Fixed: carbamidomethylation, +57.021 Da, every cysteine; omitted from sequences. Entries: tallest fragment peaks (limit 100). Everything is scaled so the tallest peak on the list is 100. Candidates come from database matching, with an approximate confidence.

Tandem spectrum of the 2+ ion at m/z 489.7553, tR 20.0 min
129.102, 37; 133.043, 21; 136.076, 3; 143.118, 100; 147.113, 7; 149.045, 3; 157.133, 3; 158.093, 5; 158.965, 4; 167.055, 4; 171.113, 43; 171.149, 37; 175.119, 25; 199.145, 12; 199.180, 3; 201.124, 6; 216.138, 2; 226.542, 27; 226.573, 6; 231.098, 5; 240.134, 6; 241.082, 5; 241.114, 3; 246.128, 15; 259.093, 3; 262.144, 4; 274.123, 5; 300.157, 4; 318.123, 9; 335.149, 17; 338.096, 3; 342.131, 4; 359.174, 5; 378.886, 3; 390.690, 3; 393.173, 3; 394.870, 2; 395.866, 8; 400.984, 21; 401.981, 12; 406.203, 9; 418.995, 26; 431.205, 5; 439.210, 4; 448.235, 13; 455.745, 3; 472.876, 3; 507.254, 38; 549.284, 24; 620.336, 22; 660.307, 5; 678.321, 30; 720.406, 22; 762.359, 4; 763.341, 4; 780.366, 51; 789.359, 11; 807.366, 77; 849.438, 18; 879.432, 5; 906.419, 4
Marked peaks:
mz,ion
175.119,y1
406.203,y4
507.254,y5
620.336,y6
780.366,y7
390.690,y7^2+
879.432,y8
199.145,b2
359.174,b3
158.093,y1-17
762.359,y7-18
763.341,y7-17
171.149,a2
133.043,imm. C(cam)
Proposed peptide: VVCITGSSR (prob. 99%)
Calculated mass: 977.4964 Da; Error: -0.4 ppm; Order not shown by the fragments: G6-S8
Likely also present: AVEETLCR [z=2] - b2 171.113, b3 300.157, y2 335.149, y3 448.235, y4 549.284, y5 678.321, y6 807.366

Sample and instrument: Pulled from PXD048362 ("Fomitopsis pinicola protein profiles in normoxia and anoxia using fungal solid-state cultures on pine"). Derived from Fomitopsis pinicola. Peptides were generated by digestion with trypsin. MS instrument: Orbitrap Exploris 480.